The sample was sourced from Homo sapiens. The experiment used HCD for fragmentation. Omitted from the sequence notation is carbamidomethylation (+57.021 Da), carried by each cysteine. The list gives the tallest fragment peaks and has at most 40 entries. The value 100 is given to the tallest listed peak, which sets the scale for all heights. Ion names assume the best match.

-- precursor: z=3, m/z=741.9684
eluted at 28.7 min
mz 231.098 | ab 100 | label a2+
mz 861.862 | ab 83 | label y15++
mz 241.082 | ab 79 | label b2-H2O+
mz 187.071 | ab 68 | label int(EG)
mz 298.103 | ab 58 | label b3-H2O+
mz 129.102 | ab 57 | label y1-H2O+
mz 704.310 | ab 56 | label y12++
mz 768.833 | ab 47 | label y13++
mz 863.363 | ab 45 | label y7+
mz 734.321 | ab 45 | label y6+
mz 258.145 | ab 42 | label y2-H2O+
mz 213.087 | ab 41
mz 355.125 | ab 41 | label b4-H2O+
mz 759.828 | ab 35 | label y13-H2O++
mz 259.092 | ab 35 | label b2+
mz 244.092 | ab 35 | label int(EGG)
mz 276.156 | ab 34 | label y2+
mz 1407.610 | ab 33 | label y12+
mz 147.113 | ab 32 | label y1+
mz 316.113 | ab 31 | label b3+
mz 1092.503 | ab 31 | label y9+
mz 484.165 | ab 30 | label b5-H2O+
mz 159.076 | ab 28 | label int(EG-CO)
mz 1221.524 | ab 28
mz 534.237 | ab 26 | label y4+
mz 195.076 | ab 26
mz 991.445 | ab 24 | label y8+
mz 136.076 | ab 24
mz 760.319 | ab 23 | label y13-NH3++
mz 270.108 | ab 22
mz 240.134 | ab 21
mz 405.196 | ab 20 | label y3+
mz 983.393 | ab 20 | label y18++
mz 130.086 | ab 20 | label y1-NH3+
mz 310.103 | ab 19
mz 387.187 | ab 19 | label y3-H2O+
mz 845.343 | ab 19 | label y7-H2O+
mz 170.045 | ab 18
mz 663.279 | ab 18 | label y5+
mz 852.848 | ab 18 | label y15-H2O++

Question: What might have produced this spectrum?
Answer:
1) EEGGEGEEGEETKEAEEEEK - 99%

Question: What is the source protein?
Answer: Neurofilament light polypeptide (NEFL, P07196), residues 509 to 528.